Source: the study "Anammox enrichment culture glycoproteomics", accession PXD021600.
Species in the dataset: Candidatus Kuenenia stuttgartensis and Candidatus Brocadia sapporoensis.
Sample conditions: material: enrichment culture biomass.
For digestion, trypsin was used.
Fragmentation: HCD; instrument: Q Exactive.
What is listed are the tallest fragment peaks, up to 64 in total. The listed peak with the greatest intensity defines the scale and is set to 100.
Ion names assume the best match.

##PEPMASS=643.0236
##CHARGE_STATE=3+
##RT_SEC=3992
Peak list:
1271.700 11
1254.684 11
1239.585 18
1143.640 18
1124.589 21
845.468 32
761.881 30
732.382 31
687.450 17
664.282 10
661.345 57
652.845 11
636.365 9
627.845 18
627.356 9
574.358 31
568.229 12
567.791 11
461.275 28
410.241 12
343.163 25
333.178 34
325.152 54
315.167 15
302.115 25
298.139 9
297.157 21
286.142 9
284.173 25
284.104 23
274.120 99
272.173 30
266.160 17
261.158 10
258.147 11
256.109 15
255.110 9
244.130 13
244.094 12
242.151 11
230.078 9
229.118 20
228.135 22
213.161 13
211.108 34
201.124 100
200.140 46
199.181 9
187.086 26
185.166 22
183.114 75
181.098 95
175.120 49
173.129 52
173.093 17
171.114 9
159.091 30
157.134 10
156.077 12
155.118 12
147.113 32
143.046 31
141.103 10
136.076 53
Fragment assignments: 201.124 = a2, 325.152 = b3-H2O, 211.108 = b2-H2O, 333.178 = y3, 147.113 = y1, 574.358 = y5, 461.275 = y4, 343.163 = b3, 229.118 = b2, 1143.640 = y10, 627.845 = y11-NH3++, 687.450 = y6, 315.167 = a3, 1271.700 = y11, 1254.684 = y11-NH3, 258.147 = y2-H2O, 627.356 = y11-H2O++
Sequence: EVNISIQDNNLIIKGEK
Reliability: confident
Modifications: none; Molecular formula: C83H143N23O29; Calculated monoisotopic mass: 1926.0422 Da; Mass error: +3.5 ppm; Cleavages seen: 9 of 16; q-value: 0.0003; Neutral mass: 1926.049 Da